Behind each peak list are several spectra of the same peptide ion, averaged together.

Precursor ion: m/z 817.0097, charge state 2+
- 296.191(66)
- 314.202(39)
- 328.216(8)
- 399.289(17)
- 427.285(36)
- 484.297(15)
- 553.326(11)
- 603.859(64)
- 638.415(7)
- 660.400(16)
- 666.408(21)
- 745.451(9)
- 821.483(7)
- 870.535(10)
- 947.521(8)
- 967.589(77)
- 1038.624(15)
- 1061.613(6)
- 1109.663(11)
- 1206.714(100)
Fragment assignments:
b_3-H2O: 296.191
b_3: 314.202
internal-TLL: 328.216
a_4: 399.289
b_4: 427.285
y_9++: 484.297
y_12++: 603.859
a_7: 638.415
y_13++: 660.400
b_7: 666.408
b_8-H2O: 745.451
y_8: 870.535
y_9: 967.589
y_10: 1038.624
y_11: 1109.663
y_12: 1206.714
Best candidate: VTLLPAAPPVLVAMIK
Probability: 0.90
Runners-up: nothing close
Modified residues: none | Molecular formula: C78H137N17O18S

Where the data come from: The sample originates from Zea mays. Fragmentation was carried out by CID.